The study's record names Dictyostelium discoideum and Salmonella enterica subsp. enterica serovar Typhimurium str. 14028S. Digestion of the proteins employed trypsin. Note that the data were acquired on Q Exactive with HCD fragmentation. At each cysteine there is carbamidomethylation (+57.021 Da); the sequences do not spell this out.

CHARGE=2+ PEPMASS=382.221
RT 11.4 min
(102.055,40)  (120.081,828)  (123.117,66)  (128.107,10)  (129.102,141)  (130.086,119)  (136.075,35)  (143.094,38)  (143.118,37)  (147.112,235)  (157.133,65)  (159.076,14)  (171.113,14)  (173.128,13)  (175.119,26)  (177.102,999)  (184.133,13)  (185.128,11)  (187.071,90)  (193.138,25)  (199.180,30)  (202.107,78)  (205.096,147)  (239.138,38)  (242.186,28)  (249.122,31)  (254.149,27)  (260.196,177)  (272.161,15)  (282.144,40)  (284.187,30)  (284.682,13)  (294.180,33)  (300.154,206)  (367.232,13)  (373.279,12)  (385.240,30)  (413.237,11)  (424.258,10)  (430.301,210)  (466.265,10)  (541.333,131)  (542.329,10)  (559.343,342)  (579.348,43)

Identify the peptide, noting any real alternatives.
GFEGLIK 0.98

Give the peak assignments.
y_1 147.112
y_2 260.196
y_3 373.279
y_4 430.301
y_5 559.343
b_2 205.096
y_1-H2O 129.102
y_1-NH3 130.086
y_2-H2O 242.186
y_5-H2O 541.333
a_2 177.102
internal GL-CO 143.118
internal EG-CO 159.076
internal GL 171.113
internal EG 187.071
internal EGL-H2O 282.144
internal EGL 300.154
internal EGLI 413.237
imm E 102.055
imm F 120.081

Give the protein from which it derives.
PH domain-containing protein (DDB_G0268384, Q55FY1, Dictyostelium discoideum), residues 311 to 317.

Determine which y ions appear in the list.
y1, y2, y3, y4 and y5.

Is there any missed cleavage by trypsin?
Zero missed sites.

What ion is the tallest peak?
The signal at m/z 177.102 corresponds to a_2, namely the first 2 residues (GF), charge 1+, minus CO.